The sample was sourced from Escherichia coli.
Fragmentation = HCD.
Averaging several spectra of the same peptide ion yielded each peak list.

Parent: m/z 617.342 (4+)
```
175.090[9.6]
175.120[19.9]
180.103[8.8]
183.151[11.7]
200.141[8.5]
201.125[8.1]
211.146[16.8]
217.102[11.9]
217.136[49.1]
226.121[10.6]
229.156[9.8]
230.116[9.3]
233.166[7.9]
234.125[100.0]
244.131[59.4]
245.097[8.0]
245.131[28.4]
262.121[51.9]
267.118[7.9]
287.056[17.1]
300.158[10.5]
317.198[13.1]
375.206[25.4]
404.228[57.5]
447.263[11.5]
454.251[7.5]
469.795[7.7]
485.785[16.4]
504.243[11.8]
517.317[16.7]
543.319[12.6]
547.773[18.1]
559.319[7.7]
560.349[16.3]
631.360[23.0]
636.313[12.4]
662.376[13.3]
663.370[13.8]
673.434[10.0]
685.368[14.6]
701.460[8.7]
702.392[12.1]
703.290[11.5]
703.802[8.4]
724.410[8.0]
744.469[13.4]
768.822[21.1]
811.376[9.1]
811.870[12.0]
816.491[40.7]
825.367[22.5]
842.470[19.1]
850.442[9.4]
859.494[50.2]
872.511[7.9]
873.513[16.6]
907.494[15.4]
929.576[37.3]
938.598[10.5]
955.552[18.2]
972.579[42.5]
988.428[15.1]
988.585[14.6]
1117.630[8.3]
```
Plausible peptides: {"[+238.2297]-NDAHKLIEECM[+15.9949]ILANISAAR": "90%"}
Calculated mass: 2465.3386 Da
Labelled peaks:
```
175.090[9.6] <unassigned>
175.120[19.9] <y1>
180.103[8.8] <unassigned>
183.151[11.7] <unassigned>
200.141[8.5] <unassigned>
201.125[8.1] <unassigned>
211.146[16.8] <unassigned>
217.102[11.9] <unassigned>
217.136[49.1] <unassigned>
226.121[10.6] <unassigned>
229.156[9.8] <unassigned>
230.116[9.3] <unassigned>
233.166[7.9] <unassigned>
234.125[100.0] <unassigned>
244.131[59.4] <unassigned>
245.097[8.0] <unassigned>
245.131[28.4] <unassigned>
262.121[51.9] <unassigned>
267.118[7.9] <unassigned>
287.056[17.1] <unassigned>
300.158[10.5] <unassigned>
317.198[13.1] <y3>
375.206[25.4] <unassigned>
404.228[57.5] <y4>
447.263[11.5] <unassigned>
454.251[7.5] <unassigned>
469.795[7.7] <unassigned>
485.785[16.4] <unassigned>
504.243[11.8] <unassigned>
517.317[16.7] <y5>
543.319[12.6] <unassigned>
547.773[18.1] <unassigned>
559.319[7.7] <unassigned>
560.349[16.3] <unassigned>
631.360[23.0] <y6>
636.313[12.4] <unassigned>
662.376[13.3] <unassigned>
663.370[13.8] <unassigned>
673.434[10.0] <unassigned>
685.368[14.6] <y7-NH3>
701.460[8.7] <unassigned>
702.392[12.1] <y7>
703.290[11.5] <unassigned>
703.802[8.4] <unassigned>
724.410[8.0] <unassigned>
744.469[13.4] <unassigned>
768.822[21.1] <unassigned>
811.376[9.1] <unassigned>
811.870[12.0] <unassigned>
816.491[40.7] <unassigned>
825.367[22.5] <unassigned>
842.470[19.1] <unassigned>
850.442[9.4] <unassigned>
859.494[50.2] <unassigned>
872.511[7.9] <unassigned>
873.513[16.6] <unassigned>
907.494[15.4] <unassigned>
929.576[37.3] <unassigned>
938.598[10.5] <unassigned>
955.552[18.2] <unassigned>
972.579[42.5] <unassigned>
988.428[15.1] <unassigned>
988.585[14.6] <unassigned>
1117.630[8.3] <unassigned>
```